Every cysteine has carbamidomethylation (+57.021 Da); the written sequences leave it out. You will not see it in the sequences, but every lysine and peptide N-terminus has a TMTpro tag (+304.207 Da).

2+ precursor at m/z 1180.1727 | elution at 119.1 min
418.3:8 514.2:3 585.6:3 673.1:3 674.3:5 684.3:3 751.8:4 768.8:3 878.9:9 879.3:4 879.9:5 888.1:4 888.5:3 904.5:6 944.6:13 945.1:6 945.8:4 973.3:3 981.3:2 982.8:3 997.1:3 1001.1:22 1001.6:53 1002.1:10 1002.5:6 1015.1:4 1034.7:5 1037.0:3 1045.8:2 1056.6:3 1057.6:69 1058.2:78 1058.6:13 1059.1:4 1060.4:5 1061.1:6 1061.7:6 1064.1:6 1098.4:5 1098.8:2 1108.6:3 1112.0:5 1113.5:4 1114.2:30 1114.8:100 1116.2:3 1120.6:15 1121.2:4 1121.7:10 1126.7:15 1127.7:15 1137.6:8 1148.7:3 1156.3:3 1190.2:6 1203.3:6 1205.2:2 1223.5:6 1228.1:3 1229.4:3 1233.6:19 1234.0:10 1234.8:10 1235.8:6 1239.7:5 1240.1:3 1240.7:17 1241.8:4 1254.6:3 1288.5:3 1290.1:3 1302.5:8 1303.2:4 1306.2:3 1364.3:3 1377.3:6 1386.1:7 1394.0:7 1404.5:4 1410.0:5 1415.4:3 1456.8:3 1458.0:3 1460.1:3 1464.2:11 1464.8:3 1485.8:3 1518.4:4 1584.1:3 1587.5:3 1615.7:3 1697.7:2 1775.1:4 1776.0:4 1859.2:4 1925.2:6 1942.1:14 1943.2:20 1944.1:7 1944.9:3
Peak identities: 418.3 = b1; 585.6 = y5; 1108.6 = y10-H2O; 1120.6 = b7; 1126.7 = y10; 1233.6 = b8; 1239.7 = y11; 1775.1 = b13; 1776.0 = b13 isotope; 1942.1 = y17; 1943.2 = y17 isotope
Match: IPEFLSELPEDTVLLLLN
Estimated probability: 0.90
PTMs: only the fixed ones
Chemical formula: C104[13C]7H180N20[15N]2O33
Calculated monoisotopic mass: 2358.3259 Da
Error: +2.1 ppm
Explained intensity: 12%
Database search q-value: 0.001

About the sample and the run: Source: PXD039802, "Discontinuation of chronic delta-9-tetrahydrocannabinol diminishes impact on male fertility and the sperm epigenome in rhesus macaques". Taxon: Macaca mulatta. Sample details: run type: fraction series; material: seminal fluid; mixed conditions: pre-THC, moderate THC, heavy THC and post-discontinuation samples plus pooled reference. The digesting enzyme was trypsin. Source instrument: Orbitrap Fusion. Fragments were measured at unit resolution, so match them within 0.5 m/z.